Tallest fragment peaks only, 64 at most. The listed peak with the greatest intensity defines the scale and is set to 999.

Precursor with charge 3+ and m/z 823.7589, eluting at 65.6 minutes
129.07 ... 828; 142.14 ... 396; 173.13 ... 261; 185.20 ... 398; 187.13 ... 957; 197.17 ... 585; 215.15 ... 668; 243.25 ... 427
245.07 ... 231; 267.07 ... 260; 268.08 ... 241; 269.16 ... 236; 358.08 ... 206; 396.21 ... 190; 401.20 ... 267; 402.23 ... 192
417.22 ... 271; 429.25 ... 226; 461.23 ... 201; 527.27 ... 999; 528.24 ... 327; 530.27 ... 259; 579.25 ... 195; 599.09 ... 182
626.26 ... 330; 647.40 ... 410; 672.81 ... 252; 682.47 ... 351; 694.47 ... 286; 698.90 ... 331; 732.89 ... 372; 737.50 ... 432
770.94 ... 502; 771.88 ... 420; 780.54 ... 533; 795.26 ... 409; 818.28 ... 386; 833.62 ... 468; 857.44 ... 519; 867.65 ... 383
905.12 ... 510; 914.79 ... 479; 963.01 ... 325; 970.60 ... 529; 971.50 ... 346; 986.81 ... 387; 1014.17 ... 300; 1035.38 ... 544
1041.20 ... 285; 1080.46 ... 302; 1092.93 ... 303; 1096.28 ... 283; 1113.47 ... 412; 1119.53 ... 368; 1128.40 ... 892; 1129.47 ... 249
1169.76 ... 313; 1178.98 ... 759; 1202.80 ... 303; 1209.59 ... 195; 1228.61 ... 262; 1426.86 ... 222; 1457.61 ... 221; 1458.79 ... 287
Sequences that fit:
1) ITADELKLKTEEETELVHEEL [confident]
Elemental formula: C107H177N25O41
Calculated monoisotopic mass: 2468.2534 Da
Backbone bonds with an ion: 11 of 20
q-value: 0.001
Observed mass: 2468.255 Da
Order taken from the database: L6-K9, E11-L16
Matched peaks:
mz,ion
187.13,a2
197.17,b2-H2O
215.15,b2
401.20,b4
527.27,y4
528.24,y4 isotope
530.27,b5
626.26,y5
647.40,y16+++
694.47,b18+++
970.60,y16++
1035.38,y17++
1092.93,y18++
1096.28,b19-H2O++
1113.47,b10
1128.40,y19++
1169.76,b20++
1178.98,y20++
1209.59,y10-H2O
1457.61,y12

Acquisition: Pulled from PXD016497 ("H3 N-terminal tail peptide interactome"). The biological material was derived from Xenopus laevis. The enzyme used for digestion was trypsin. Instrument used: Orbitrap Fusion. Fragmentation used: HCD. The fragment scans are low resolution (about ±0.5 m/z).